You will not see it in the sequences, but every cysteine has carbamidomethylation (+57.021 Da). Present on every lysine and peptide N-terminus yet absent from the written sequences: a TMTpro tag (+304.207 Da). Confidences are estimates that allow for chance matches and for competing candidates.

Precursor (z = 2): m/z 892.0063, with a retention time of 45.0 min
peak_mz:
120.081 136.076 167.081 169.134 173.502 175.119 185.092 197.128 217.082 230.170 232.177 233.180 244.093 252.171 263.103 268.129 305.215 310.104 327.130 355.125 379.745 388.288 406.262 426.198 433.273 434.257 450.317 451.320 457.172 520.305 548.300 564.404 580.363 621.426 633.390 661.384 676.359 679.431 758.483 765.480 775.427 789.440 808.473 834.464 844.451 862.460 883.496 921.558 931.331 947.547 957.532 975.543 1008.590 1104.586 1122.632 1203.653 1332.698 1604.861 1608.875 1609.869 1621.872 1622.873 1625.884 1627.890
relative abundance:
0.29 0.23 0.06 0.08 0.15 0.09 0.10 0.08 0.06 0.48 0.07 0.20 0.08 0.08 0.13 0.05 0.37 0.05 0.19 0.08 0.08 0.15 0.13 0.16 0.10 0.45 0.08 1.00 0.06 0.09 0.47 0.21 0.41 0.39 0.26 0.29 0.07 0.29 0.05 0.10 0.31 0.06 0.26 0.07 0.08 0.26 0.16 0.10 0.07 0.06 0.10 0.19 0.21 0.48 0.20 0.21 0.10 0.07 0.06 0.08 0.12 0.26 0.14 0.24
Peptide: ENINSLEVEK
Match confidence: 0.99
Lower-ranked matches: none
Modified residues: only the fixed ones
Elemental formula: C65[13C]14H133N15[15N]4O26
Monoisotopic mass: 1782.0020 Da
Explained intensity: 56%
Protein: Pinin (Pnn, D3ZAY8)
Observed mass: 1781.998 Da
Residues the ladder does not order: none
Annotated peaks: intact tag at 305.215 | a1 at 406.262 | b1 at 434.257 | y1 at 451.320 | a2 at 520.305 | b2 at 548.300 | y2 at 580.363 | a3 at 633.390 | b3 at 661.384 | y3 at 679.431 | b4 at 775.427 | y4 at 808.473 | a5 at 834.464 | b5-H2O at 844.451 | b5 at 862.460 | precursor-NH3++ at 883.496 | y5 at 921.558 | a6 at 947.547 | b6-H2O at 957.532 | b6 at 975.543 | y6 at 1008.590 | b7 at 1104.586 | y7 at 1122.632 | b8 at 1203.653 | b9 at 1332.698

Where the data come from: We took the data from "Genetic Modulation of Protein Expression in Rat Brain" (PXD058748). The origin of the sample is Rattus norvegicus. Sample conditions: material: whole brain. Proteins were subjected to digestion with trypsin. Note that the data were acquired on Orbitrap Fusion with HCD fragmentation.